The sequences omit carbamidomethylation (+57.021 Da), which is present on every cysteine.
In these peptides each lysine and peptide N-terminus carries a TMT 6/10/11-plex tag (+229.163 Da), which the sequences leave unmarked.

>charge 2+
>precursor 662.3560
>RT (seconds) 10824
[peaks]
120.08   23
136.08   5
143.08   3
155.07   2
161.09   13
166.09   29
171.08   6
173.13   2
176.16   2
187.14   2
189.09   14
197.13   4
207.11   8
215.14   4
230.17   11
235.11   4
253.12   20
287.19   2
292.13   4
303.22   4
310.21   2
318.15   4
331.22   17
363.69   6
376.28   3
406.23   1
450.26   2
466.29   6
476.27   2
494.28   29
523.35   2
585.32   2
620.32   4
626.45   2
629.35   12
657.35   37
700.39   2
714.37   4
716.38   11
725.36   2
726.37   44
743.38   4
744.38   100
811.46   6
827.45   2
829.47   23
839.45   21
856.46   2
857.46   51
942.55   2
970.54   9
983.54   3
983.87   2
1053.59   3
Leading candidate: TYYSLITSF (0.99)
Modifications: only the fixed ones
Elemental formula: C61[13C]4H95N10[15N]O18
Monoisotopic mass: 1322.6961 Da
Source protein: Enolase-phosphatase E1 (ENOPH1, Q9UHY7)
Measured neutral mass: 1322.697 Da
Order taken from the database: none
Peaks accounted for: immonium F at 120.08 | immonium Y at 136.08 | internal TS-28 at 161.09 | y1 at 166.09 | internal TS-18 at 171.08 | internal IT-28 at 187.14 | internal TS at 189.09 | internal IT-18 at 197.13 | internal IT at 215.14 | intact tag at 230.17 | y2-18 at 235.11 | y2 at 253.12 | a1 at 303.22 | b1 at 331.22 | a2 at 466.29 | b2-18 at 476.27 | b2 at 494.28 | a3 at 629.35 | b3 at 657.35 | a4 at 716.38 | b4-18 at 726.37 | b4 at 744.38 | a5 at 829.47 | b5-18 at 839.45 | b5 at 857.46 | a6 at 942.55 | b6 at 970.54 | b7-18 at 1053.59

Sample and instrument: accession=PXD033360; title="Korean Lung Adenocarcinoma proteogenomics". The sample originates from Homo sapiens. Experimental condition: material: lung tissue; clinical group: never-smoker lung adenocarcinoma without EGFR or ALK alteration; extract: tryptic peptides, high-pH reversed-phase fraction, global proteome; fraction: 17. Enzymatic digestion was performed using trypsin. The measurements used Q Exactive as the mass spectrometer and HCD for fragmentation.